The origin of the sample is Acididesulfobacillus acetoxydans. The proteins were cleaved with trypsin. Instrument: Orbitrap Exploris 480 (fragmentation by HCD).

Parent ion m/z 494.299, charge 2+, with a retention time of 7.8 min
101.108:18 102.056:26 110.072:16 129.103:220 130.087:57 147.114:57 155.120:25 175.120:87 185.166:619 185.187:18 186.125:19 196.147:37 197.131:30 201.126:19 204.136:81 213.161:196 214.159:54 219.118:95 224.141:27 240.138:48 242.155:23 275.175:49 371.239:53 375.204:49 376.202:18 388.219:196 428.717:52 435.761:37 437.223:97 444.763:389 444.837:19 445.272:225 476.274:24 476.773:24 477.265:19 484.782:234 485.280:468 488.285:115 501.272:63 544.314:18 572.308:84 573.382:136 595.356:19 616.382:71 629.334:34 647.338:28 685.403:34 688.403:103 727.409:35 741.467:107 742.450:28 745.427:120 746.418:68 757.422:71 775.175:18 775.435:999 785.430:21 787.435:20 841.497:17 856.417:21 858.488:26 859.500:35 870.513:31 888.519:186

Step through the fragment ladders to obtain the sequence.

For the precursor at m/z 494.299 in charge state 2+, the neutral mass is 986.583 Da.

y ions, from the C-terminus, starting at water plus a proton (19.018):
y1 147.114: +128.096 = K
y2 204.136: +57.022 = G
y3 275.175: +71.039 = A
y 573.382: +298.207 = a gap, not read here
y 688.403: +115.021 = D
y 775.435: +87.032 = S
y 888.519: +113.084 = L/I
From the last y ion to the whole peptide (MH+): 99.07 = V

Sequence with mass gaps: VLSD[298.207]AGK. L stands for leucine or isoleucine, which have the same mass.

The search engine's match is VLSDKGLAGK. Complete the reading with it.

298.207 Da is KGL, whose residues add up to 298.200.
Peptide mass: 986.576 Da (calculated).

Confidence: very high
Assigned peaks: immonium K 101.11, y1-H2O 129.10, y1-NH3 130.09, y1 147.11, a2 185.17, y2-H2O 186.13, internal LS 201.13, y2 204.14, b2 213.16, y3 275.18, y8++ 388.22, y9-H2O++ 435.76, y9++ 444.76, y6 573.38, y7 688.40, y8-H2O 757.42, y8 775.44, y9-H2O 870.51, y9 888.52